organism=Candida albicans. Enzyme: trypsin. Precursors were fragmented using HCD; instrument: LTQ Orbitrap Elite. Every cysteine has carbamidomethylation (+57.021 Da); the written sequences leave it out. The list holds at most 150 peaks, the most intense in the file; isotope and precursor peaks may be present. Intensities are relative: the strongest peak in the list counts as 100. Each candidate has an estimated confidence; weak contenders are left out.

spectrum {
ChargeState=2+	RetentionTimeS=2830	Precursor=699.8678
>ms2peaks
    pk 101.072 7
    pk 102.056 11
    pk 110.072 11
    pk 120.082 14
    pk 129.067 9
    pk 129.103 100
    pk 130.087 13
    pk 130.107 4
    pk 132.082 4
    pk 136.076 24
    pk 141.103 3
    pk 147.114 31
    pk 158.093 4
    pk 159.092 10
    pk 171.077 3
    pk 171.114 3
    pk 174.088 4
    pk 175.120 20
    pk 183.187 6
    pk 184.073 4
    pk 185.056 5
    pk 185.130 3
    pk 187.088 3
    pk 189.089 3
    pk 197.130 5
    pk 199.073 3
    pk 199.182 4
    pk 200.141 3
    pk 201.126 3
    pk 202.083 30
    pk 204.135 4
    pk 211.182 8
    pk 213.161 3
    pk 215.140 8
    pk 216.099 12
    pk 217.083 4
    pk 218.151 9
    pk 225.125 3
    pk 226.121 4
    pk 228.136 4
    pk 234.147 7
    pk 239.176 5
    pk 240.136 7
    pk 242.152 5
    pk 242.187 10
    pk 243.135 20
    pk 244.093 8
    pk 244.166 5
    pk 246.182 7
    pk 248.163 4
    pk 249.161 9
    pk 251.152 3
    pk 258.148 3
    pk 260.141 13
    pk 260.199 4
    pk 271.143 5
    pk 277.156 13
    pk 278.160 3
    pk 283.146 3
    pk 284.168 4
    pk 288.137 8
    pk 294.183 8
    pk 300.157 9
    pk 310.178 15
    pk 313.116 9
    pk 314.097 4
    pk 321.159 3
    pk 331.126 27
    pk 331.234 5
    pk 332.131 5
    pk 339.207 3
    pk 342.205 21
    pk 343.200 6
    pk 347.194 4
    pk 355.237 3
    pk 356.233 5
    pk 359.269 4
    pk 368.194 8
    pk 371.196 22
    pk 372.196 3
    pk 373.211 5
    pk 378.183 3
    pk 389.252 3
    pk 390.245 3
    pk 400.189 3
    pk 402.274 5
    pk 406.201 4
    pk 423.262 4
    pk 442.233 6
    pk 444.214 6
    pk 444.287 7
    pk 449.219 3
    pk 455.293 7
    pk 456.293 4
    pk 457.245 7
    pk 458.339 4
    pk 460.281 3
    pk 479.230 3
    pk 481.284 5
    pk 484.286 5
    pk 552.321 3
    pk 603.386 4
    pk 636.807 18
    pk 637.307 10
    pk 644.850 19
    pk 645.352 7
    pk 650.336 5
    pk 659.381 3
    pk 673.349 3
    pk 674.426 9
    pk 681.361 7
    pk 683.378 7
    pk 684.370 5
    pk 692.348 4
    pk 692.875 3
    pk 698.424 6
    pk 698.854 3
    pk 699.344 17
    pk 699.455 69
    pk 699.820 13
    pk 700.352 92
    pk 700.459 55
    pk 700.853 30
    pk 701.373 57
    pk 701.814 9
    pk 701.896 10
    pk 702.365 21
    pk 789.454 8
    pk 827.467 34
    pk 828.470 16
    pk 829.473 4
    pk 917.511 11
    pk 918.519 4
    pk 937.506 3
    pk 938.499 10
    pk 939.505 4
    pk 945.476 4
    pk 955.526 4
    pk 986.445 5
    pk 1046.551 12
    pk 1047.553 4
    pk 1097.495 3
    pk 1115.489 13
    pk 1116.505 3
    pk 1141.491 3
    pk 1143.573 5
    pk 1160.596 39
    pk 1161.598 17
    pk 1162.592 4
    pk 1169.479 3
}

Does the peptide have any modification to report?
None to report.

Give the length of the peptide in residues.
Peptide length = 13 residues.

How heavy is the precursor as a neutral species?
The calculation (m/z − 1.00728) × 2 returns 1397.721 Da.

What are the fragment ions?
147.114 is y1+, 347.194 is y3+, 460.281 is y4+, 659.381 is y6+, 827.467 is y8+, 955.526 is y9+, 202.083 is b2+, 331.126 is b3+, 444.214 is b4+, 129.103 is y1-H2O+, 130.087 is y1-NH3+, 258.148 is y2-H2O+, 938.499 is y9-NH3+, 184.073 is b2-H2O+, 185.056 is b2-NH3+, 313.116 is b3-H2O+, 314.097 is b3-NH3+, 174.088 is a2+, 101.072 is immonium Q, 102.056 is immonium E, 130.107 is y1-H2O+ M+1, 332.131 is b3+ M+1, 828.470 is y8+ M+1, 829.473 is y8+ M+2, 939.505 is y9-NH3+ M+1

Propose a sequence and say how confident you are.
NSEIQPAAQIAEK
Probability correct: 98%
Other possibilities: none in contention

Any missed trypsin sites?
Zero missed sites.

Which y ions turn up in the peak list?
y1, y3, y4, y6, y8 and y9.